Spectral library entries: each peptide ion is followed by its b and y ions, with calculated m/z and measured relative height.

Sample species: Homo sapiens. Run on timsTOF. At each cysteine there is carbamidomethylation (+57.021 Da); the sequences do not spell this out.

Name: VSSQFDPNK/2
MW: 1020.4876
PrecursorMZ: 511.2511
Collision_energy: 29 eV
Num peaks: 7
358.208 999 y3
473.235 322 y4
620.304 362 y5
664.294 508 b6
748.362 580 y6
835.394 282 y7
922.427 516 y8

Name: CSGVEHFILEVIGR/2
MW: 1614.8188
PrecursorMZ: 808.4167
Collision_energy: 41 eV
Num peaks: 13
345.224 468 y3
404.160 729 b4
444.293 547 y4
533.202 452 b5
573.336 539 y5
670.261 491 b6
686.420 293 y6
799.504 999 y7
817.330 293 b7
930.414 159 b8
946.572 71 y8
1043.498 523 b9
1212.674 325 y10

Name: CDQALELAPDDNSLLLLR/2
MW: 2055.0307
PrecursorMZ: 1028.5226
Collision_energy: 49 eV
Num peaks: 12
288.203 261 y2
404.123 999 b3
475.161 691 b4
588.245 84 b5
627.455 467 y5
717.287 821 b6
828.530 616 y7
830.371 196 b7
901.408 541 b8
943.557 383 y8
1058.584 383 y9
1155.637 654 y10

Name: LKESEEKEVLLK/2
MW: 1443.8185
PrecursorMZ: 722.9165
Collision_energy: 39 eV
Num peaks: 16
242.186 816 b2
260.197 755 y2
371.229 634 b3
373.281 804 y3
458.261 743 b4
472.349 926 y4
587.304 268 b5
601.392 463 y5
716.346 573 b6
858.529 341 y7
973.484 999 b8
987.572 512 y8
1072.552 451 b9
1074.604 682 y9
1185.636 536 b10
1203.647 512 y10

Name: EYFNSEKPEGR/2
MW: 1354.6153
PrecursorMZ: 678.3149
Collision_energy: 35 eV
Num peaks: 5
293.113 282 b2
440.182 313 b3
458.236 999 y4
802.405 441 y7
916.448 355 y8

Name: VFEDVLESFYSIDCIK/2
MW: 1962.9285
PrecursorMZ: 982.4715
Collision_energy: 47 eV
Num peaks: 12
247.144 694 b2
491.214 631 b4
535.254 379 y4
590.282 463 b5
648.339 936 y5
703.366 704 b6
735.371 999 y6
832.409 652 b7
898.434 536 y7
1132.534 442 y9
1229.573 683 b10
1261.577 410 y10

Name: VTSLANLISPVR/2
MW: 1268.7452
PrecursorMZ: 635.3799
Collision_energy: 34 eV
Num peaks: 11
371.240 455 y3
458.272 289 y4
472.277 531 b5
571.356 627 y5
684.440 413 y6
699.404 158 b7
798.483 152 y7
869.520 379 y8
899.520 296 b9
1069.636 138 y10
1170.684 999 y11

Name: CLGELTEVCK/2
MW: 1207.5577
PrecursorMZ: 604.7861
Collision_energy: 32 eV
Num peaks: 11
274.122 303 b2
307.143 999 y2
406.212 294 y3
535.254 98 y4
573.270 518 b5
636.302 294 y5
749.386 80 y6
803.360 473 b7
878.429 508 y7
902.429 330 b8
935.450 580 y8

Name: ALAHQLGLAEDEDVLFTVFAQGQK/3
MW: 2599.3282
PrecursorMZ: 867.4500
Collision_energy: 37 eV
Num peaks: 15
275.171 601 y2
389.216 699 y7^2
393.224 699 b4
460.251 619 y4
502.780 858 b10^2
678.357 371 y6
682.328 592 b13^2
777.425 999 y7
788.404 619 b15^2
804.473 380 b8
875.510 645 b9
878.473 752 y8
1025.542 195 y9
1119.579 336 b11
1138.625 433 y10

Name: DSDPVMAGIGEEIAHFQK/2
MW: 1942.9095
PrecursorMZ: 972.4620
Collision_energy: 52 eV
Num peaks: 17
318.093 532 b3
415.146 694 b4
422.240 344 y3
514.214 318 b5
559.299 999 y4
630.336 396 y5
645.255 175 b6
716.292 188 b7
743.420 843 y6
773.313 402 b8
872.462 136 y7
886.398 493 b9
1001.505 389 y8
1058.526 227 y9
1228.632 272 y11
1299.669 324 y12
1430.710 305 y13

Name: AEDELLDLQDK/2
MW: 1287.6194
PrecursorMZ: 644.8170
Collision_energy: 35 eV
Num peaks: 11
316.114 152 b3
390.198 502 y3
445.157 872 b4
503.282 644 y4
618.309 132 y5
671.325 390 b6
731.393 999 y6
844.477 294 y7
973.520 325 y8
1027.494 487 b9
1088.547 208 y9

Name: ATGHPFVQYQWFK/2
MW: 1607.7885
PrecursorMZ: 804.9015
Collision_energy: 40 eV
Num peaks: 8
367.172 974 b4
480.261 721 y3
608.319 809 y4
710.362 999 b7
771.382 986 y5
998.509 316 y7
1129.542 493 b10
1462.690 531 b12

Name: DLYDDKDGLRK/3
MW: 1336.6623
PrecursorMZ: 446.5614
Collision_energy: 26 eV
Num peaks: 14
294.677 176 y5^2
303.214 450 y2
358.724 262 y6^2
392.182 141 b3
416.238 345 y7^2
416.298 70 y3
473.319 310 y4
473.751 468 y8^2
555.283 999 y9^2
588.346 352 y5
611.825 234 y10^2
716.441 192 y6
831.468 153 y7
946.495 257 y8

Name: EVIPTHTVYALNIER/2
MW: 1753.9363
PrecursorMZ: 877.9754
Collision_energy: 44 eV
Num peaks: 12
342.202 63 b3
417.246 286 y3
531.289 238 y4
644.373 388 y5
677.362 369 b6
715.410 446 y6
778.409 301 b7
877.478 179 b8
878.473 999 y7
977.541 252 y8
1078.589 432 y9
1413.749 354 y12